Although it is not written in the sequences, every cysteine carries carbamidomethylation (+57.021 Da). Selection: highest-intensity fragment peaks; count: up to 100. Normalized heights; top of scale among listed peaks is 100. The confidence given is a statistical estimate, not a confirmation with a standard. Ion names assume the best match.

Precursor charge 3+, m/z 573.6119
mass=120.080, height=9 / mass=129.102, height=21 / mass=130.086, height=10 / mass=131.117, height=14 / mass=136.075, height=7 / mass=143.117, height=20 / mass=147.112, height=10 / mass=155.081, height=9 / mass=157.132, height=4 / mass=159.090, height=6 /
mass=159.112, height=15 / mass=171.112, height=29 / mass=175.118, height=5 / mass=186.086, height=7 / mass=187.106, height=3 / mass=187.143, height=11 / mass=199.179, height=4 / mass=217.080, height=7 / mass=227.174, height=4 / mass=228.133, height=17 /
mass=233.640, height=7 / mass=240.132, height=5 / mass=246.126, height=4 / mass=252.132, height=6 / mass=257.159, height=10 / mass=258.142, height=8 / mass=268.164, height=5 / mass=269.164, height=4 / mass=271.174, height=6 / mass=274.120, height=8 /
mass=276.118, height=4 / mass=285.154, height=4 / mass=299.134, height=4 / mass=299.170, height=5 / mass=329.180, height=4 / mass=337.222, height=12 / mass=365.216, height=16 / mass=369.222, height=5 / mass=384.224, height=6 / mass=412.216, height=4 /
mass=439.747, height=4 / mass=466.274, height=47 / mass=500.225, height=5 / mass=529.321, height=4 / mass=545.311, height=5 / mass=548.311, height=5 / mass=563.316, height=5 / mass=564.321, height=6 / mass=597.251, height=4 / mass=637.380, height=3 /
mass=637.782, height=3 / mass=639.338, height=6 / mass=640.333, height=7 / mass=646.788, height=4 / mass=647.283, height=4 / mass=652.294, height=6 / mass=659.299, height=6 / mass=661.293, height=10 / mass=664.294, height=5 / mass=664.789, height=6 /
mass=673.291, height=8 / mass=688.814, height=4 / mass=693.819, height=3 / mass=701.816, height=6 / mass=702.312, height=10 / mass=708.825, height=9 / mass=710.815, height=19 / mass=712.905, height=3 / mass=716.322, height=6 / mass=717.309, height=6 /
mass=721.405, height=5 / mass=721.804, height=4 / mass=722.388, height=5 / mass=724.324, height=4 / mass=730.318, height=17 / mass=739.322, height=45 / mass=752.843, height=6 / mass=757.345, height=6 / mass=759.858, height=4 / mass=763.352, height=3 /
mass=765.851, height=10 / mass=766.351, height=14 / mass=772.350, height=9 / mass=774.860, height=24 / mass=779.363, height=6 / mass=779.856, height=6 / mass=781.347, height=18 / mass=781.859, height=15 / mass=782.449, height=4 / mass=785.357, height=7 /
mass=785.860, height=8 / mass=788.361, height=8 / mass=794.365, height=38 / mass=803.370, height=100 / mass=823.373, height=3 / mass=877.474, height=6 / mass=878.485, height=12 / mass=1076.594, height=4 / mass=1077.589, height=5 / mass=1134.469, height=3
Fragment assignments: 147.112: y1; 661.293: y12 2+; 774.860: y15 2+; 803.370: y16 2+; 171.112: b2; 228.133: b3; 299.170: b4; 129.102: y1-H2O; 130.086: y1-NH3; 257.159: y2-H2O; 258.142: y2-NH3; 652.294: y12-H2O 2+; 702.312: y13-NH3 2+; 765.851: y15-H2O 2+; 766.351: y15-NH3 2+; 794.365: y16-H2O 2+; 143.117: a2; 271.174: a4; 186.086: internal GGA; 276.118: internal TSS; 285.154: internal GGAV; 120.080: immonium F
Proposed sequence: LGGAVLSFSEATSSVQK + a calcium ion in place of two protons (+37.947 Da) (site open)
Match confidence: about even, 40%

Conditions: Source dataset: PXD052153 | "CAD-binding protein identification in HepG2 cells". Origin (species): Homo sapiens. Experimental condition: strain: HepG2; material: cell lysate; genotype: stable expression of FLAG-tagged CAD; treatment: pull-down with bait FLAG-CAD; extract: anti-FLAG M2 affinity purification, on-bead tryptic digest. Enzyme used for proteolysis: trypsin. The peptide ions were fragmented by HCD; the mass spectrometer was Q Exactive.